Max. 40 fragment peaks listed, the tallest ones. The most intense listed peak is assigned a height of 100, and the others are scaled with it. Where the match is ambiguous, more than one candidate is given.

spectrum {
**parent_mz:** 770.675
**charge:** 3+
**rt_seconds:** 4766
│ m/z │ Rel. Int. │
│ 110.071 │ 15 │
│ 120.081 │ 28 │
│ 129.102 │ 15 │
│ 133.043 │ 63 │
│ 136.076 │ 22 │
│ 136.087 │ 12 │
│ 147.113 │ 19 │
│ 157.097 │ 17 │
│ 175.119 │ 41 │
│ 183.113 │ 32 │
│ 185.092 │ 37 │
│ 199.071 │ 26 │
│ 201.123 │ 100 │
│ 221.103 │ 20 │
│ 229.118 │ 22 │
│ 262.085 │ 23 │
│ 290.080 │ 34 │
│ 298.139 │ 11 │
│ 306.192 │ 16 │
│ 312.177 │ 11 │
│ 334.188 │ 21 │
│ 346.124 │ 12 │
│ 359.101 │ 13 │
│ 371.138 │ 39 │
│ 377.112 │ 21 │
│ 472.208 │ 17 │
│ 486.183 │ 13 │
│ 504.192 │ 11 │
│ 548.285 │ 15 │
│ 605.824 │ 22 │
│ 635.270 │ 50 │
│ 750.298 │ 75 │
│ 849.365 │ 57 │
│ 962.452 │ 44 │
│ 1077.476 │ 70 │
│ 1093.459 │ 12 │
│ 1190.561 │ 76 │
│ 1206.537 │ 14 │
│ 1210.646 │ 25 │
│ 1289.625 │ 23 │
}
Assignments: 175.119 (y_1), 312.177 (y_2), 472.208 (y_3), 635.270 (y_4), 750.298 (y_5), 849.365 (y_6), 962.452 (y_7), 1077.476 (y_8), 1190.561 (y_9), 1289.625 (y_10), 229.118 (b_2), 371.138 (b_3-H2O), 201.123 (a_2), 262.085 (C(+57.02)E-CO internal), 290.080 (C(+57.02)E internal), 346.124 (EDT internal), 359.101 (C(+57.02)ES-H2O internal), 377.112 (C(+57.02)ES internal), 110.071 (Imm-H), 133.043 (Imm-C(cam)), 136.076 (Imm-Y)
Likeliest peptide: EVC(+57.02)ESAEDTVLDLVDYC(+57.02)HR
Confidence: 99%
Runners-up: none found
Modifications: carbamidomethylation on C3 and carbamidomethylation on C17
Calculated monoisotopic mass: 2308.9940 Da
Intensity explained: 69%
Backbone bonds with an ion: 11 of 18
From protein: Zinc finger MYND domain-containing protein 10 (ZMYND10, O75800)
Position in protein: 125-143
Protein's organism: Homo sapiens
Measured neutral mass: 2309.003 Da
Residues the ladder does not order: E1-V2, C3-T9

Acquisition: The biological source of the sample is Homo sapiens. Digestion was done with trypsin. Dissociation method: HCD.